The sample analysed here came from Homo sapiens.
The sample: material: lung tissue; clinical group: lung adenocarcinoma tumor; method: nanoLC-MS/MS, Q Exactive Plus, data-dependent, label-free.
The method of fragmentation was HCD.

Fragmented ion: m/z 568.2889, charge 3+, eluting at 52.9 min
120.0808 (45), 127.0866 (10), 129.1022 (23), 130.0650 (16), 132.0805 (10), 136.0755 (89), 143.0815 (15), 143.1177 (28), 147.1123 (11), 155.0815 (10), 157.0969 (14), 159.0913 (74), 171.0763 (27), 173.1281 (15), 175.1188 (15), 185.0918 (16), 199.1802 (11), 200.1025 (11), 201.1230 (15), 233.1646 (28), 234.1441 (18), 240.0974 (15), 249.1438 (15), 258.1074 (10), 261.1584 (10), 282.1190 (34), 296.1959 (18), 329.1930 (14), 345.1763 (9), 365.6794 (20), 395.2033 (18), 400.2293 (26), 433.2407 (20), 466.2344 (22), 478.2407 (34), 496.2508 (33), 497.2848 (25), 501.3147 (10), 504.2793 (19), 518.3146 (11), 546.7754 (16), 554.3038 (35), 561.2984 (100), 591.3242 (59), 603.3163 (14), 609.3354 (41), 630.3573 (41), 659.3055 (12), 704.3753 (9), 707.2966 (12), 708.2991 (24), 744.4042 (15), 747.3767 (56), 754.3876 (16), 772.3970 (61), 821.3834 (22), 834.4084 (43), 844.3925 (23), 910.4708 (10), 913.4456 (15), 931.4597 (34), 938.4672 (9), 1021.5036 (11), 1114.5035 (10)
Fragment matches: 561.30 y6 | 136.08 Y immonium | 159.09 W immonium | 772.40 b7 | 591.32 b6-18 | 747.38 y7 | 834.41 y8 | 609.34 b6 | 478.24 b5-18 | 931.46 y9 | 282.12 b3 | 496.25 b5 | 129.10 y1-18 | 466.23 y9^2+ | 433.24 y4 | 365.68 y7-17^2+ | 504.28 y5 | 395.20 b4 | 234.14 y2 | 185.09 internal-PS | 754.39 b7-18 | 143.08 internal-AA | 913.45 y9-18 | 744.40 a7 | 157.10 internal-PS-28 | 147.11 y1 | 200.10 internal-AQ | 938.47 b9-18 | 345.18 y3-17
Peptide call: SGHITIYPSWGAAQSK, probability 99%
Molecular formula: C77H115N21O23
Error: -1.5 ppm
Intensity explained: 60%
Bonds covered: 12 of 15
Protein match: Laminin subunit alpha-3 (LAMA3, Q16787)
Residues: 800-815
Organism: Homo sapiens